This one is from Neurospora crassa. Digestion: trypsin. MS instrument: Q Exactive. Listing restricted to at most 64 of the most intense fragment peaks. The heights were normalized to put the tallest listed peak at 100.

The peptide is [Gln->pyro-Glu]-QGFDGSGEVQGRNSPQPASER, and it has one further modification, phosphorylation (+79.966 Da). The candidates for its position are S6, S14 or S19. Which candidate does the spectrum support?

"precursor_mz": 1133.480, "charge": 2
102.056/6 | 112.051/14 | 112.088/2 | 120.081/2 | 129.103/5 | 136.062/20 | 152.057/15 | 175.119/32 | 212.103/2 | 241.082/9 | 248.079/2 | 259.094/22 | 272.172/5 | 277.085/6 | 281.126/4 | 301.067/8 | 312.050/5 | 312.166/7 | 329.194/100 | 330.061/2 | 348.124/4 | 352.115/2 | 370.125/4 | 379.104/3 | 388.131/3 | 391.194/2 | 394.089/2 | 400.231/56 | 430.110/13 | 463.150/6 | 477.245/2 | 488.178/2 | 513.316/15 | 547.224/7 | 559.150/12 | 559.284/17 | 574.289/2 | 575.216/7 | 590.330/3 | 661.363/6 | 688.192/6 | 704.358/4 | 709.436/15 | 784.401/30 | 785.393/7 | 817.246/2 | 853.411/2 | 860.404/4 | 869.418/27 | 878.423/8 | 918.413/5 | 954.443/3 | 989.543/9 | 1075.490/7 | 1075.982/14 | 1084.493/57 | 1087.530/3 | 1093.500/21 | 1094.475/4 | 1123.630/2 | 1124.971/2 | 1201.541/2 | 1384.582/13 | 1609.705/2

The site that agrees with y3+ at 391.194, y5+ at 559.284 and y7+ at 784.401 is S14 and not S19. ion(s): b6+ at 575.216 and b12+ at 1201.541 | fits: S14 | does not fit: S6. Site assignment: S14 ([Gln->pyro-Glu]-QGFDGSGEVQGRNS[Phospho]PQPASER).

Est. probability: 99%
Peak annotations:
ion	m/z
y1+	175.119
y3+	391.194
y5+	559.284
y7+	784.401
y17++	918.413
b5+	488.178
b6+	575.216
b12+	1201.541
y8-H3PO4+	853.411
y13-H3PO4++	704.358
y17-H3PO4++	869.418
b14-H3PO4+	1384.582
b16-H3PO4+	1609.705
parent-H3PO4++	1084.493
parent-NH3++	1124.971
int. NS[Phospho]P	379.104
imm(E)	102.056
imm(R-NH3)	112.088
imm(F)	120.081